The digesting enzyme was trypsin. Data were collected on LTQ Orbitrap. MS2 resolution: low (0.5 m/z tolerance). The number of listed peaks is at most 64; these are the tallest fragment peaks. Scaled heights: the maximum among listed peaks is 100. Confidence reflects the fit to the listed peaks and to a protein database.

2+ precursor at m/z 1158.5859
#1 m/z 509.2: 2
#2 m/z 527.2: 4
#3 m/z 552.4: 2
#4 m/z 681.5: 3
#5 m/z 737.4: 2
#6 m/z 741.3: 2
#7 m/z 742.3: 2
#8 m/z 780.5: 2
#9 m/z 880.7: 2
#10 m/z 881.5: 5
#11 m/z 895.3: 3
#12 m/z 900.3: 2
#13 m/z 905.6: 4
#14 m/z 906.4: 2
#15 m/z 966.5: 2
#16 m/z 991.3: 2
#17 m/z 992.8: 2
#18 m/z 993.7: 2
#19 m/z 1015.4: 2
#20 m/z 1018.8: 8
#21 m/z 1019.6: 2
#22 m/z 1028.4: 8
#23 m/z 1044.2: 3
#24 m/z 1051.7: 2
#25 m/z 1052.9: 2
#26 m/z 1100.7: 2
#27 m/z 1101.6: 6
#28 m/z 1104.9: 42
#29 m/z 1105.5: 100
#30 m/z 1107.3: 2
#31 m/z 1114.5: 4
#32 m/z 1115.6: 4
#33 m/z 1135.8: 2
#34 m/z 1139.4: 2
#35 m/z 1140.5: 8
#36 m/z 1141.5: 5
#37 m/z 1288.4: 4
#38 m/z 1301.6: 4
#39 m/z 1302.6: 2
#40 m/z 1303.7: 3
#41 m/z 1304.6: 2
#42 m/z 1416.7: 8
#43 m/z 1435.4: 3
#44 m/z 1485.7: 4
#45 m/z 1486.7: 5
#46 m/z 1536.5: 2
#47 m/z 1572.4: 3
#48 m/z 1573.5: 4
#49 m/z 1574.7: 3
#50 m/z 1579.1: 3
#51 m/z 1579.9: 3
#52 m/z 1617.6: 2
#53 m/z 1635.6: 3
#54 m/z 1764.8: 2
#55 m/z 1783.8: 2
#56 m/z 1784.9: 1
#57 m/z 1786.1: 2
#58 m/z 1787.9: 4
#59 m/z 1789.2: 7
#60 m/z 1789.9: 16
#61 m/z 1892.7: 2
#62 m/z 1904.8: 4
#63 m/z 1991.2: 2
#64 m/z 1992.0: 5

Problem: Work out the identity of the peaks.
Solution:
b5-H2O 509.2
b5 527.2
y6 552.4
y7 681.5
y9 881.5
y16++ 895.3
b8 900.3
b9 1015.4
y10 1028.4
y19++ 1052.9
y20++ 1101.6
b11 1288.4
y12 1301.6
y12 isotope 1302.6
y13 1416.7
b12 1435.4
b13 1536.5
y14 1579.9
b14-H2O 1617.6
b14 1635.6
b15 1764.8
y16 1789.9
b17 1892.7
y17 1904.8
y18 1992.0

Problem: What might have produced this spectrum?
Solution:
* NPLSDPLYDC(+57.02)IFTVEGAGLTK(+6.02): 99%

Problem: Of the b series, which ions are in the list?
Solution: b5, b8, b9, b11, b12, b13, b14, b15 and b17.

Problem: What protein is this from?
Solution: Protein-glutamine gamma-glutamyltransferase 2 (Tgm2, P21981), residues 610 to 630.

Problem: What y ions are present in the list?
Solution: y6, y7, y9, y10, y12, y13, y14, y16, y17, y18, y19 and y20.

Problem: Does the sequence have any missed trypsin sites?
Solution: None present.